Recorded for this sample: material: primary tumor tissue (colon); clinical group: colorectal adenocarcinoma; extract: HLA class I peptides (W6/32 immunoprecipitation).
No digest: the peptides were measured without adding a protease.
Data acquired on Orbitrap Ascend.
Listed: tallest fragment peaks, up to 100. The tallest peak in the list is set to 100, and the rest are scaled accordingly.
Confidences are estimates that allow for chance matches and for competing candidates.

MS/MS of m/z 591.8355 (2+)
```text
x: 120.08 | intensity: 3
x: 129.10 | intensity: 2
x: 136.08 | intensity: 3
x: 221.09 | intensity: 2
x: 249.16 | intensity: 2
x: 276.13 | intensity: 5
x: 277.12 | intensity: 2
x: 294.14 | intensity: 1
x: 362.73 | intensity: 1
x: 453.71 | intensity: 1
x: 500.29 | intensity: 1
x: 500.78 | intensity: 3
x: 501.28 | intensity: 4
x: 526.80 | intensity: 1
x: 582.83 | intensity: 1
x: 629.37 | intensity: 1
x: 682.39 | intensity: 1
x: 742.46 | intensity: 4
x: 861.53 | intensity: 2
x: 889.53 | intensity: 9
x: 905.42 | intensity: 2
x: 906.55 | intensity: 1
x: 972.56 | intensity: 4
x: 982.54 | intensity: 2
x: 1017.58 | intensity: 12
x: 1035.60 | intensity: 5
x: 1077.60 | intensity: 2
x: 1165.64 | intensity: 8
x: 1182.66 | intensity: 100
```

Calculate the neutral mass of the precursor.
1181.656 Da, where the mass equals 2 times (m/z − 1.00728).

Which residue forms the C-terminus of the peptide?
Phenylalanine, i.e. F.

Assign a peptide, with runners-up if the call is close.
RTKDKLFQF
Confidence: confident

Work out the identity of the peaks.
{"immonium F": 120.08, "y2-H2O": 276.13, "y2-NH3": 277.12, "y2": 294.14, "b6-H2O(2+)": 362.73, "b8-H2O(2+)": 500.29, "b8-NH3(2+)": 500.78, "b4": 501.28, "p-H2O(2+)": 582.83, "b5": 629.37, "y5": 682.39, "b6": 742.46, "a7": 861.53, "b7": 889.53, "b8": 1017.58, "p": 1182.66}

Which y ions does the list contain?
y2 and y5.

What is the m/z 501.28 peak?
At m/z 501.28: b4, corresponding to the first 4 residues (RTKD), charge 1+.

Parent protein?
Transcriptional and immune response regulator (TCIM, Q9NR00), residues 87 to 95.